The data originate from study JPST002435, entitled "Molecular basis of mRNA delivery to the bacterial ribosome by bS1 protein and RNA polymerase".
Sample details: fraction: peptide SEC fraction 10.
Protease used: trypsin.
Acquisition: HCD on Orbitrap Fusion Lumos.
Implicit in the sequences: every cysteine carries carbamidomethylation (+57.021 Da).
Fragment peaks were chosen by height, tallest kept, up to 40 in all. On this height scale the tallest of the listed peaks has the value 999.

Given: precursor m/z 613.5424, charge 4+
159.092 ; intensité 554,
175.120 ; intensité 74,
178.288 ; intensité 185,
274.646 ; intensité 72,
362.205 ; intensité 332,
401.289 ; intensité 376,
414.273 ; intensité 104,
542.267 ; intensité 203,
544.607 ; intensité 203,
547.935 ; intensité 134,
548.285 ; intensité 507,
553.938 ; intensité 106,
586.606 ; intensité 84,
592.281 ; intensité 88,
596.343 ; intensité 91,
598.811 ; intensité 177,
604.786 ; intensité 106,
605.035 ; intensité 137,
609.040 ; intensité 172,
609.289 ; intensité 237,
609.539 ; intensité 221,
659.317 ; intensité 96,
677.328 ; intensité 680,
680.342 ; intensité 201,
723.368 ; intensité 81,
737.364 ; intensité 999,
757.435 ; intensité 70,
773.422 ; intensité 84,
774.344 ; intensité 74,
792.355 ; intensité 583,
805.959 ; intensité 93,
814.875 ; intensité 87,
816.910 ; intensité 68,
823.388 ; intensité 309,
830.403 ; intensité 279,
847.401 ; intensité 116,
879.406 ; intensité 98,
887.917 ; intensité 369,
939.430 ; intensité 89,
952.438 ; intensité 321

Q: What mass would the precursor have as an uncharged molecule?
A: 2450.140 Da, obtained as 4 × (m/z − 1.00728).

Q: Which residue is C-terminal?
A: Lysine [K].

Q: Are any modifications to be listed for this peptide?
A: No.

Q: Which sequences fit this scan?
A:
#1 KTAICGTDVHIYNWDEWSQK (high, 99%)

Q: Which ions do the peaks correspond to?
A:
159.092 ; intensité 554 [immonium W],
175.120 ; intensité 74 [?],
178.288 ; intensité 185 [?],
274.646 ; intensité 72 [y4^2],
362.205 ; intensité 332 [y3],
401.289 ; intensité 376 [?],
414.273 ; intensité 104 [b4],
542.267 ; intensité 203 [b10^2],
544.607 ; intensité 203 [?],
547.935 ; intensité 134 [?],
548.285 ; intensité 507 [y4],
553.938 ; intensité 106 [b14^3],
586.606 ; intensité 84 [?],
592.281 ; intensité 88 [b15^3],
596.343 ; intensité 91 [?],
598.811 ; intensité 177 [b11^2],
604.786 ; intensité 106 [?],
605.035 ; intensité 137 [?],
609.040 ; intensité 172 [p-H2O^4],
609.289 ; intensité 237 [p-NH3^4],
609.539 ; intensité 221 [p-NH3^4 isotope],
659.317 ; intensité 96 [y5-H2O],
677.328 ; intensité 680 [y5],
680.342 ; intensité 201 [b12^2],
723.368 ; intensité 81 [?],
737.364 ; intensité 999 [b13^2],
757.435 ; intensité 70 [?],
773.422 ; intensité 84 [?],
774.344 ; intensité 74 [y6-H2O],
792.355 ; intensité 583 [y6],
805.959 ; intensité 93 [?],
814.875 ; intensité 87 [?],
816.910 ; intensité 68 [?],
823.388 ; intensité 309 [?],
830.403 ; intensité 279 [b14^2],
847.401 ; intensité 116 [b8],
879.406 ; intensité 98 [b15-NH3^2],
887.917 ; intensité 369 [b15^2],
939.430 ; intensité 89 [y15^2],
952.438 ; intensité 321 [b16^2]

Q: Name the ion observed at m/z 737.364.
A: m/z 737.364 = b13^2; the first 13 residues (KTAICGTDVHIYN), charge 2+.

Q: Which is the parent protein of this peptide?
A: L-threonine 3-dehydrogenase (tdh, Q8XEJ1), residues 34 to 53.